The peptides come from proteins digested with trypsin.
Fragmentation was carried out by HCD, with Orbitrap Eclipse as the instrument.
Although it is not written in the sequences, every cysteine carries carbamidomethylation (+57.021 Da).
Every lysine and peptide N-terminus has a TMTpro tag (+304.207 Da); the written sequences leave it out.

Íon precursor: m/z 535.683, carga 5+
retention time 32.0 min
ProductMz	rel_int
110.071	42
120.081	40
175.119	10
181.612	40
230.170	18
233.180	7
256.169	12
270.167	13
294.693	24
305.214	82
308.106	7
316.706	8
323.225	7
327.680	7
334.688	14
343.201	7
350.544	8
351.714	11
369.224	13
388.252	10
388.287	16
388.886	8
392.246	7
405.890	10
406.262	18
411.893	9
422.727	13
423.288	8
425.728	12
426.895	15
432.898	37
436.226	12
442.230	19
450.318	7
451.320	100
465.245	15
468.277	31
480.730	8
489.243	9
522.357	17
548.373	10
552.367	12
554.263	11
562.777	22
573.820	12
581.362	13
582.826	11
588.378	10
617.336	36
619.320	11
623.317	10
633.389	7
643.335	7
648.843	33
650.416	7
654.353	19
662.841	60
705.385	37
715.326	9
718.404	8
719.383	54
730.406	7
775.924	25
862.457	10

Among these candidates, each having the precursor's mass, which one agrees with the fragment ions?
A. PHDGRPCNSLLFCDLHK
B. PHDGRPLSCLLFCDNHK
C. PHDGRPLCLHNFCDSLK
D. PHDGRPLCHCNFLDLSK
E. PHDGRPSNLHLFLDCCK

PHDGRPLSCLLFCDNHK, choice B.

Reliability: 99%
Identified fragments: y1 = 451.320, y2 = 588.378, y2++ = 294.693, y3++ = 351.714, y5++ = 489.243, y6++ = 562.777, y7++ = 619.320, b2++ = 270.167, b3 = 654.353, b3++ = 327.680, b8++ = 582.826, b8+++ = 388.886, b9++ = 662.841, b9+++ = 442.230, b10++ = 719.383, b11++ = 775.924, y3-NH3++ = 343.201, y5-NH3++ = 480.730, y6-NH3++ = 554.263, b5-NH3++ = 425.728, b8-H2O++ = 573.820, int. FC = 308.106, Imm-H = 110.071, Imm-F = 120.081, intact tag = 305.214